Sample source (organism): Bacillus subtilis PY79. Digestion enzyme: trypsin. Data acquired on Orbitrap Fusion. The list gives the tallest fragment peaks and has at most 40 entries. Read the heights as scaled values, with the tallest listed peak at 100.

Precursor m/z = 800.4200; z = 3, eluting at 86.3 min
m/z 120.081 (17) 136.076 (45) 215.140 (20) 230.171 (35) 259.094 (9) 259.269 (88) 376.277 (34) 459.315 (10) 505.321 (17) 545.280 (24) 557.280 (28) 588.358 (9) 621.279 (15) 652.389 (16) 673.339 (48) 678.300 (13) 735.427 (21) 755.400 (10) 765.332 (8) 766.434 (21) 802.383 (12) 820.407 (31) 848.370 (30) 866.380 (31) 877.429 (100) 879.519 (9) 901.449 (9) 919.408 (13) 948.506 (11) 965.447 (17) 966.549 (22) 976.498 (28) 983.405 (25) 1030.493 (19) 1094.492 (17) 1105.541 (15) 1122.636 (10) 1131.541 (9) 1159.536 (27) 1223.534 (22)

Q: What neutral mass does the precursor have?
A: Neutral mass = 3 × (m/z − 1.00728) = 2398.238 Da.

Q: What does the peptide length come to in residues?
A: 18 residues.

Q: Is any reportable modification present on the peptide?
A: Yes - a TMT 6/10/11-plex tag on the N-terminus and a TMT 6/10/11-plex tag on K18.

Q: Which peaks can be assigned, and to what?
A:
- 120.081: imm(F)
- 230.171: cleaved tag
- 376.277: y1+
- 505.321: y2+
- 545.280: b3+
- 652.389: y3+
- 673.339: b4+
- 766.434: y4+
- 820.407: b5+
- 877.429: b6+
- 879.519: y5+
- 948.506: a7+
- 966.549: y6+
- 976.498: b7+
- 1105.541: b8+
- 1122.636: y8+

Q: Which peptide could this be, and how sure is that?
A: (tmt)-EADQFGVETAGVSLNFEK(tmt)
Certainty: firm
Close rivals: none in contention

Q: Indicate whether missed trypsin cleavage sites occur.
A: None present.

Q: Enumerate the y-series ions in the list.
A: y1, y2, y3, y4, y5, y6 and y8.

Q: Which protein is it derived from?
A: Dihydrolipoyl dehydrogenase (bfmBC, P54533), residues 65 to 82.

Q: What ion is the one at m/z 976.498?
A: At m/z 976.498 the ion is b7+, which denotes the first 7 residues (EADQFGV), charge 1+.